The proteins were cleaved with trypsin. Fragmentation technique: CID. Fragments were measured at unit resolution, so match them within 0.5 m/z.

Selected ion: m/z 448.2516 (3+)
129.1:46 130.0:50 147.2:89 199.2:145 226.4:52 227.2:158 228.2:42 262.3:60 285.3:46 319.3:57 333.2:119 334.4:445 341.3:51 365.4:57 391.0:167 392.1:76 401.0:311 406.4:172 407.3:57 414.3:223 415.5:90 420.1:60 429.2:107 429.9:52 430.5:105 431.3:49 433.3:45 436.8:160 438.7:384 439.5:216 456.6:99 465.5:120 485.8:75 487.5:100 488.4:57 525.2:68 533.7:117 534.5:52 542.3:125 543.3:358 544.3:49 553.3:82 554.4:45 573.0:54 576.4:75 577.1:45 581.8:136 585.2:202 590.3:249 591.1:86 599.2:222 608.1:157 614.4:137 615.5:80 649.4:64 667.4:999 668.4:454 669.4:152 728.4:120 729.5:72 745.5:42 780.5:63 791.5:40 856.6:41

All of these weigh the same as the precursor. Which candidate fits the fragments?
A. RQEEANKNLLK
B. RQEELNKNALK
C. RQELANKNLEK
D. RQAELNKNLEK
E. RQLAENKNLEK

The answer is A, RQEEANKNLLK. Looking at matched b and y ions, we get 16 for A, 9 for B, 7 for C, 6 for D and 6 for E.

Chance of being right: 99%
Peak identities:
147.2 → y1
487.5 → y4
401.0 → y7(2+)
465.5 → y8(2+)
285.3 → b2
414.3 → b3
543.3 → b4
614.4 → b5
728.4 → b6
856.6 → b7
429.2 → b7(2+)
485.8 → b8(2+)
542.3 → b9(2+)
599.2 → b10(2+)
525.2 → b4-H2O
544.3 → b4 13C